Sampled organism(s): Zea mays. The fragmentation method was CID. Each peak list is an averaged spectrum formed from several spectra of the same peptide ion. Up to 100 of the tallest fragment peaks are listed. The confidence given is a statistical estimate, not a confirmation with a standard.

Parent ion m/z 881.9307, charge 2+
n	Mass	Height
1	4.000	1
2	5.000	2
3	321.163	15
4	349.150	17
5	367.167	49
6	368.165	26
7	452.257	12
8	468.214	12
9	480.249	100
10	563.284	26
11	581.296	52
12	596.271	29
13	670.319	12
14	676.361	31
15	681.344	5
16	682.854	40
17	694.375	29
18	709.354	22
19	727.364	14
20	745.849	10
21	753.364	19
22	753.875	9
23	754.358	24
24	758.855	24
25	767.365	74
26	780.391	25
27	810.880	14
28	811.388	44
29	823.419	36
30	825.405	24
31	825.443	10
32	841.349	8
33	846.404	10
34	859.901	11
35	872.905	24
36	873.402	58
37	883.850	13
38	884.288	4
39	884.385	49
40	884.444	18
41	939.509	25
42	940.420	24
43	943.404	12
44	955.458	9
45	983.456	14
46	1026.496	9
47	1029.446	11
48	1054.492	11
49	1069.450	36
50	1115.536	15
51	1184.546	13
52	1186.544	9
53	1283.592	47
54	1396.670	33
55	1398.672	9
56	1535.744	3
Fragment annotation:
367.17	b4
368.17	b4 13C
452.26	a5
468.21	y4
480.25	b5
563.28	b6-H2O
581.30	b6
596.27	y5
676.36	b7-H2O
694.38	b7
709.35	y6
758.86	b14-NH3^2+
767.37	b14^2+
780.39	y7
810.88	y14^2+
823.42	b8
846.40	y15^2+
872.91	parent-H2O^2+
873.40	parent-NH3^2+
940.42	y8
955.46	a9
983.46	b9
1026.50	a10
1054.49	b10
1069.45	y9
1283.59	y11
1396.67	b13
Potential peptides:
- AASHITLEC(cam)ALQTHPN (prob. 99%)
Mods: carbamidomethylation on C9 | Theoretical neutral mass: 1761.8468 Da | Intensity explained: 65% | Backbone bonds with an ion: 13 of 15 | Order not shown by the fragments: S3-H4, P15-N16